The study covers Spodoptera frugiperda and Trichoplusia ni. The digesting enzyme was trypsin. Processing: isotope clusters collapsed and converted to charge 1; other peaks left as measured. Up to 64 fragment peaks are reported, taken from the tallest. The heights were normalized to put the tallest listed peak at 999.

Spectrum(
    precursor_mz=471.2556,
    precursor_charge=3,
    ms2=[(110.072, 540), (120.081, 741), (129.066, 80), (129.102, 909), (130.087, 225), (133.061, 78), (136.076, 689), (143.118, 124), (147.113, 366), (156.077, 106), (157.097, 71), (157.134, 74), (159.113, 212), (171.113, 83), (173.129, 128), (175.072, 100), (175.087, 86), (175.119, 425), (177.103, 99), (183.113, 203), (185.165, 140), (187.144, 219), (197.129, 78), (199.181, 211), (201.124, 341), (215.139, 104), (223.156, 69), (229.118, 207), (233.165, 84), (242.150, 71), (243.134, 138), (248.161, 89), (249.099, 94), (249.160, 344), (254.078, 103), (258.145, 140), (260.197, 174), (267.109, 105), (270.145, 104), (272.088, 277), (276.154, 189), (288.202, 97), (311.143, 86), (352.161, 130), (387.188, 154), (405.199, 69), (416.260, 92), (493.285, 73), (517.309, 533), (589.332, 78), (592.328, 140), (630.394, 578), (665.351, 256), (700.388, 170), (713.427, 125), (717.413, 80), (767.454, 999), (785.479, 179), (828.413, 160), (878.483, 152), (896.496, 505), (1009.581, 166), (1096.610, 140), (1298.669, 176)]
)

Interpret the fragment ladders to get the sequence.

Taking the precursor at m/z 471.2556 with its charge of 3+, we get a neutral mass of 1410.745 Da.

y series (read from the C-terminus; start 19.018, water plus a proton):
y1 175.119: +156.101 = R
y2 288.202: +113.083 = L/I
y3 416.260: +128.058 = Q
y4 517.309: +101.049 = T
y5 630.394: +113.085 = L/I
y6 767.454: +137.060 = H
y7 896.496: +129.042 = E
y8 1009.581: +113.085 = L/I
y9 1096.610: +87.029 = S
y11 1298.669: +202.059 = a gap that may be A + M, or D + S (this step gives no order)
From the last y ion to the whole peptide (MH+): 113.08 = L/I

Putting the steps together: L<202.059>SLEHLTQLR. This is not a full sequence. Each L may be isoleucine.

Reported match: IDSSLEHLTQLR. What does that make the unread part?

202.059: DS, 202.059 by calculation
The whole peptide comes to 1410.747 Da, against 1410.745 measured.

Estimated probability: 0.99
Fragment annotation: 175.119: y_1 +R | 288.202: y_2 +L | 416.260: y_3 +Q | 517.309: y_4 +T | 630.394: y_5 +L | 767.454: y_6 +H | 896.496: y_7 +E | 1009.581: y_8 +L | 1096.610: y_9 +S | 592.328: y_10++ +S | 1298.669: y_11 +D | 229.118: b_2 +ID | 878.483: y_7-H2O | 201.124: a_2 | 110.072: imm. H